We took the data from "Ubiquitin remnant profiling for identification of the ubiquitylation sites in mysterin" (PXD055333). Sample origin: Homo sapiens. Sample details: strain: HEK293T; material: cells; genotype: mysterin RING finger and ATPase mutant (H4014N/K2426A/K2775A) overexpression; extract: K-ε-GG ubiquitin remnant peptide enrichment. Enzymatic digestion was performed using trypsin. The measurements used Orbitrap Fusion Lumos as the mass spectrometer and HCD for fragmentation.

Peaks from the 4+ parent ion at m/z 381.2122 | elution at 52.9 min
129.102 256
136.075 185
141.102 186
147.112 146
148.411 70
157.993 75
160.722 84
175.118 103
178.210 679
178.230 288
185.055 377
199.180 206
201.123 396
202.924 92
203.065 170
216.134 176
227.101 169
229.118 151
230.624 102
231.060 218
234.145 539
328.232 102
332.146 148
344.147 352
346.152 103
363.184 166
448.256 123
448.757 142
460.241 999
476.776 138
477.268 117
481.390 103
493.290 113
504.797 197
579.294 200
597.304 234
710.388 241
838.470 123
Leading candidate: IDDLIK(+114.04)LHPESK
Estimated probability: 99%
Lower-ranked matches: none in contention
Modifications: a diglycine remnant of ubiquitin on K6
Share of listed intensity explained: 56%
Bonds covered: 8 of 11
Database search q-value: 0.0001
Source protein: T-complex protein 1 subunit alpha (TCP1, P17987)
Protein's organism: Homo sapiens
Stretches of unproven order: I1-D2, L4-K6
Ions assigned:
129.102 256 y1-H2O
136.075 185 n/a
141.102 186 n/a
147.112 146 y1
148.411 70 n/a
157.993 75 n/a
160.722 84 n/a
175.118 103 n/a
178.210 679 n/a
178.230 288 n/a
185.055 377 n/a
199.180 206 n/a
201.123 396 a2
202.924 92 n/a
203.065 170 DD-CO internal
216.134 176 y2-H2O
227.101 169 PE internal
229.118 151 b2
230.624 102 y4++
231.060 218 DD internal
234.145 539 y2
328.232 102 n/a
332.146 148 n/a
344.147 352 b3
346.152 103 n/a
363.184 166 y3
448.256 123 n/a
448.757 142 n/a
460.241 999 y4
476.776 138 n/a
477.268 117 n/a
481.390 103 n/a
493.290 113 K(+114.04)LH internal
504.797 197 n/a
579.294 200 y5-H2O
597.304 234 y5
710.388 241 y6
838.470 123 n/a